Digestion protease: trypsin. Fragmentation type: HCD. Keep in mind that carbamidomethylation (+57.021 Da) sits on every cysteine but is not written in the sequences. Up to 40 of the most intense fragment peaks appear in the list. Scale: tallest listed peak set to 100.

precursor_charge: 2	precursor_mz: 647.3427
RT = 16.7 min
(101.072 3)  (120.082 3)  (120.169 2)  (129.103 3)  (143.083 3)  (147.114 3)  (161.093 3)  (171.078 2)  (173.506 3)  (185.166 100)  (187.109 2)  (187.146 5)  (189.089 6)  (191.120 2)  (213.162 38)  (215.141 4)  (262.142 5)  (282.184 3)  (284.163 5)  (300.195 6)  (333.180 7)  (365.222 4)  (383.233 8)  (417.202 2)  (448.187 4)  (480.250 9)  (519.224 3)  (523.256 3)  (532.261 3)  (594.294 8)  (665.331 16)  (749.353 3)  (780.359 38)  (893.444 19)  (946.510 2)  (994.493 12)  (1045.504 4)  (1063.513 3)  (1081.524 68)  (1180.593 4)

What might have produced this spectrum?
LVSTIDANFADK [99%]

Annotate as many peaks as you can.
120.082 imm. F, 129.103 y1-H2O, 147.114 y1, 161.093 internal ST-CO, 171.078 internal ST-H2O, 185.166 a2, 187.109 internal VS, 187.146 internal TI-CO, 189.089 internal ST, 213.162 b2, 215.141 internal TI, 262.142 y2, 282.184 b3-H2O, 300.195 b3, 333.180 y3, 383.233 b4-H2O, 417.202 internal STID, 448.187 internal DANF, 480.250 y4, 532.261 y10-H2O^2+, 594.294 y5, 665.331 y6, 780.359 y7, 893.444 y8, 994.493 y9, 1063.513 y10-H2O, 1081.524 y10, 1180.593 y11

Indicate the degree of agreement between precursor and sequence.
The m/z calculates to 647.3379, so the error is +7.4 ppm.

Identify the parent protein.
Large ribosomal subunit protein eL8A (RPL8A, P17076), residues 214 to 225 (not unique: other genes encoding it, 1).

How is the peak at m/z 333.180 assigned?
At m/z 333.180: y3, corresponding to the last 3 residues (ADK), charge 1+.